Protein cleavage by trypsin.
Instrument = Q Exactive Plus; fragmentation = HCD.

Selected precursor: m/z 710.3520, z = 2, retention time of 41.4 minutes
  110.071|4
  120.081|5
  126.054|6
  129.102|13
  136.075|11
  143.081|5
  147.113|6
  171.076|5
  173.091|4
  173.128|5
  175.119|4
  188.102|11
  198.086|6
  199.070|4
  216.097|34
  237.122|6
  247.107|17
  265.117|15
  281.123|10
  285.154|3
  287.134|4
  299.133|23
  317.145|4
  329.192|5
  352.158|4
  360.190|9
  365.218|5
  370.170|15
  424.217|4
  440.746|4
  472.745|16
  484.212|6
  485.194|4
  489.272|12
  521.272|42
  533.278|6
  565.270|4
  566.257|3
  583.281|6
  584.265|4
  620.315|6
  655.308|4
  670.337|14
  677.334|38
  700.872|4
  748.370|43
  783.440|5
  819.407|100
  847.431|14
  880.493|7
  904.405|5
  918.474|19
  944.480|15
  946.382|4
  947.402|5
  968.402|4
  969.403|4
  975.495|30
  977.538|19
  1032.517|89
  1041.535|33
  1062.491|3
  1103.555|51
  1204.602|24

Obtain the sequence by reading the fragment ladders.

With m/z 710.3520 and charge 2+, the precursor has a neutral mass of 1418.689 Da.

y-ion series, C-terminus onward, starting at 19.018 (water plus a proton):
y1 175.119: +156.101 = R
y3 329.192: +154.073 = maybe G + P; order not shown
y5 533.278: +204.086 = maybe F + G; order not shown
y6 620.315: +87.037 = S
y7 677.334: +57.019 = G
y8 748.370: +71.036 = A
y9 819.407: +71.037 = A
y10 918.474: +99.067 = V
y11 975.495: +57.021 = G
y12 1032.517: +57.022 = G
y13 1103.555: +71.038 = A
y14 1204.602: +101.047 = T
From the last y ion to the whole peptide (MH+): 215.09 = maybe N + T, or Q + S; order not shown

Take a proton (1.007) as the start and read the b series from the N-terminus:
b2 216.097: +215.090 = maybe N + T, or Q + S; order not shown
b3 317.145: +101.048 = T

Together the steps give [215.090 Da]TAGGVAAGS[204.086 Da][154.073 Da]R, with each open stretch written as its mass.

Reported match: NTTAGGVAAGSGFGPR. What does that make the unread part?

215.090 = NT (calculated 215.091)
204.086 = GF (calculated 204.090)
154.073 = GP (calculated 154.074)
Calculated mass 1418.690 Da; observed 1418.689 Da.

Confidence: 99%
Ions assigned:
- immonium F, 120.081
- int(AA), 143.081
- int(TA), 173.091
- y1, 175.119
- a2, 188.102
- b2-18, 198.086
- b2-17, 199.070
- b2, 216.097
- int(AGGV), 285.154
- int(TAGG), 287.134
- b3-18, 299.133
- b3, 317.145
- y3, 329.192
- b4-18, 370.170
- b6-18, 484.212
- b6-17, 485.194
- y5, 533.278
- b7-18, 583.281
- b7-17, 584.265
- y6, 620.315
- b8-17, 655.308
- y7, 677.334
- y8, 748.370
- y9, 819.407
- y10, 918.474
- y11, 975.495
- y12, 1032.517
- y13, 1103.555
- y14, 1204.602